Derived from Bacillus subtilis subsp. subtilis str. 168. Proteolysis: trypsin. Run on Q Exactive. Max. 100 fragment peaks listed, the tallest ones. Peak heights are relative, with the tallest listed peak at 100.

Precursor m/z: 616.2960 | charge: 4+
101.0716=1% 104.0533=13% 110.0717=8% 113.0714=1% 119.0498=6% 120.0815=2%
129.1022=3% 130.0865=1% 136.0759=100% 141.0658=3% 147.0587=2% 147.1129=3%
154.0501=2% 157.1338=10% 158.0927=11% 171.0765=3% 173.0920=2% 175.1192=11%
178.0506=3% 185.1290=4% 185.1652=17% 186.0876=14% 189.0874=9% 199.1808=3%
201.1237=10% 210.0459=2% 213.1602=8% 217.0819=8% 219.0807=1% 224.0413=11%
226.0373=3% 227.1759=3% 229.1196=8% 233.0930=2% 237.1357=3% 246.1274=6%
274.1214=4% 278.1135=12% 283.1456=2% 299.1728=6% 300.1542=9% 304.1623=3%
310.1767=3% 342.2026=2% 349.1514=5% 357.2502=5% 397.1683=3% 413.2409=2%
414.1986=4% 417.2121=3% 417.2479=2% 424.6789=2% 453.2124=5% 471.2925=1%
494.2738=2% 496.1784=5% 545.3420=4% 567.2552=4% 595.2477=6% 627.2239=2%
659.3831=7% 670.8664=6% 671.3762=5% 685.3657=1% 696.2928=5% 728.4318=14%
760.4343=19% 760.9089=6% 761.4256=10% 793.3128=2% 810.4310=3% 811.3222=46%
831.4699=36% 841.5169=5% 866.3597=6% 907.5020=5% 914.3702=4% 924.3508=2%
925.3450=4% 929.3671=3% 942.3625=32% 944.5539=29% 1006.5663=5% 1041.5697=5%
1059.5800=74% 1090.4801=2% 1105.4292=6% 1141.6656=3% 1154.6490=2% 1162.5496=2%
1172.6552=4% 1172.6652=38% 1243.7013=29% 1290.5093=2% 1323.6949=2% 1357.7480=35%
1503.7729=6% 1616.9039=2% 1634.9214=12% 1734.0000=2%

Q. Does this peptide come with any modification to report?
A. No, none.

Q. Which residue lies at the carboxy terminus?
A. R, that is, arginine.

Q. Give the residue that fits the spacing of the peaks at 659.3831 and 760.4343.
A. The step is 101.0512; threonine (T) has residue mass 101.0477 and matches it.

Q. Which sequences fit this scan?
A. SEVHNEDMYNAIDLATNKLER
Confidence in the match: 99%
Could also be: -

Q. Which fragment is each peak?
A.
* 104.05 = imm. M
* 110.07 = imm. H
* 136.08 = imm. Y
* 157.13 = int. AI-CO
* 158.09 = y1-NH3
* 173.09 = int. AT
* 175.12 = y1
* 185.13 = int. AI
* 186.09 = int. NA
* 189.09 = a2
* 201.12 = int. EV-CO
* 217.08 = b2
* 229.12 = int. EV
* 237.14 = int. VH
* 278.11 = int. YN
* 299.17 = int. NAI
* 300.15 = int. AID
* 304.16 = y2
* 342.20 = int. IDL
* 349.15 = int. YNA
* 413.24 = int. AIDL
* 414.20 = int. NAID
* 417.25 = y3
* 453.21 = b4
* 496.18 = int. HNED
* 545.34 = y4
* 567.26 = b5
* 659.38 = y5
* 670.87 = y12-NH3²⁺
* 696.29 = b6
* 760.43 = y6
* 760.91 = y13²⁺
* 793.31 = b7-H2O
* 811.32 = b7
* 831.47 = y7
* 914.37 = a8
* 924.35 = b8-H2O
* 925.35 = b8-NH3
* 942.36 = b8
* 944.55 = y8
* 1041.57 = y9-H2O
* 1059.58 = y9
* 1105.43 = b9
* 1154.65 = y10-H2O
* 1172.67 = y10
* 1243.70 = y11
* 1290.51 = b11
* 1357.75 = y12
* 1503.77 = y13-NH3